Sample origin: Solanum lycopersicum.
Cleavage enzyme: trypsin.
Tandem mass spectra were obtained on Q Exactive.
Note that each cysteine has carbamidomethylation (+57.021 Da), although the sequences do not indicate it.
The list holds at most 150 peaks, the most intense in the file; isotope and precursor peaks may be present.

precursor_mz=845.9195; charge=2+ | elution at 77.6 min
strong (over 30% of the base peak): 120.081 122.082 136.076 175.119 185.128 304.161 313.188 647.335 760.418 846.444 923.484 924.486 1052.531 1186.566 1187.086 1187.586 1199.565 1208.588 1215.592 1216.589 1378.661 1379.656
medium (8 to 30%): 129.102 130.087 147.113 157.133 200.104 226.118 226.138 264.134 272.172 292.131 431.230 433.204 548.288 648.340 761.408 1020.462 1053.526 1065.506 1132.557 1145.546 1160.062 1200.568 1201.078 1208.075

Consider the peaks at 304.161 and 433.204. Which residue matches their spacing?
The gap amounts to 129.043; the matching residue is glutamate (E) at residue mass 129.043.

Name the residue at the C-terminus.
R, that is, arginine.

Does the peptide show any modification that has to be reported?
No, nothing to report.

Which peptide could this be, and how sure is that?
LAQYYEYLTLEER, probability 0.99

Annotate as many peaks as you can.
imm. Y 136.076, a2 157.133, y1 175.119, b2 185.128, int. AQ 200.104, int. QY-CO 264.134, int. QY 292.131, y2 304.161, b3 313.188, y3 433.204, y5 647.335, y5 M+1 648.340, y6 760.418, y7 923.484, y7 M+1 924.486, y8 1052.531, y8 M+1 1053.526, b9 1145.546, y9 1215.592, y9 M+1 1216.589, y10 1378.661, y10 M+1 1379.656